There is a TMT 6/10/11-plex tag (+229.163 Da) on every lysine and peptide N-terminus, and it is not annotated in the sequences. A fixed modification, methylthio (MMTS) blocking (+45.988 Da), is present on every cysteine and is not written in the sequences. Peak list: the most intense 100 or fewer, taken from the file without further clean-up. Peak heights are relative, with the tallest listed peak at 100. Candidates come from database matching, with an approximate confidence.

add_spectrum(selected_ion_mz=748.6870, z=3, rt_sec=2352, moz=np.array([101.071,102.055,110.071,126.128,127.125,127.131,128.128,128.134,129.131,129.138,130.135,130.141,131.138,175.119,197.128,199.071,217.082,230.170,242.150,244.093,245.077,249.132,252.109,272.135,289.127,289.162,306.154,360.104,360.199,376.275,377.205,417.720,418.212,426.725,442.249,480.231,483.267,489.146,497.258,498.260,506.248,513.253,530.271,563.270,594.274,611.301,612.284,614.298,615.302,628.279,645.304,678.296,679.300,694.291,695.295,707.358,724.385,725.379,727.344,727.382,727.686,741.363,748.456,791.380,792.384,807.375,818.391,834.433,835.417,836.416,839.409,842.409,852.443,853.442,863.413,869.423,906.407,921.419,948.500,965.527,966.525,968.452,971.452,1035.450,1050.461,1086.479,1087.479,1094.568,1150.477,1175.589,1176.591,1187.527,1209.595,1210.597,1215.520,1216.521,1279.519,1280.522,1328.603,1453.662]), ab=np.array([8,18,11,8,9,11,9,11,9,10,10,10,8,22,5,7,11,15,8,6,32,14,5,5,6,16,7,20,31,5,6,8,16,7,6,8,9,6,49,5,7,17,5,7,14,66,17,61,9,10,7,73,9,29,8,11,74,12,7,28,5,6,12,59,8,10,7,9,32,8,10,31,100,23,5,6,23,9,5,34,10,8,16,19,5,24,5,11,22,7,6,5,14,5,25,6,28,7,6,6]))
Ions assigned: 175.119 y1 +R, 289.162 y2 +N, 360.199 y3 +A, 497.258 y4 +H, 249.132 y4 2+, 611.301 y5 +N, 306.154 y5 2+, 724.385 y6 +L, 852.443 y7 +Q, 426.725 y7 2+, 965.527 y8 +I, 483.267 y8 2+, 1094.568 y9 +E, 272.135 y2-NH3, 480.231 y4-NH3, 594.274 y5-NH3, 707.358 y6-NH3, 835.417 y7-NH3, 418.212 y7-NH3 2+, 948.500 y8-NH3, 217.082 N[Deamidated]E-CO internal, 242.150 IQ internal, 245.077 N[Deamidated]E internal, 252.109 NH internal, 101.071 imm Q, 102.055 imm E, 110.071 imm H, 230.170 whole tag, 126.128 reporter ion, 127.125 reporter ion, 127.131 reporter ion, 128.128 reporter ion, 128.134 reporter ion, 129.131 reporter ion, 129.138 reporter ion, 130.135 reporter ion, 130.141 reporter ion, 131.138 reporter ion, 498.260 y4 isotope, 836.416 y7-NH3 isotope, 853.442 y7 isotope, 966.525 y8 isotope
Best match: MEGDLN[Deamidated]EMEIQLNHANR (confidence 0.80)
Neutral mass: 2243.039 Da

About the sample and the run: Sample origin: Mus musculus. Sample conditions: strain: C57BL/6J; material: quadriceps muscle; extract: TiO2 phosphopeptide enrichment (acetyl-lysine flow-through); sex: male; mixed groups: young, aged, aged + Corylin, pooled reference. Protease for the digest: trypsin. These spectra were measured on Orbitrap Fusion Lumos.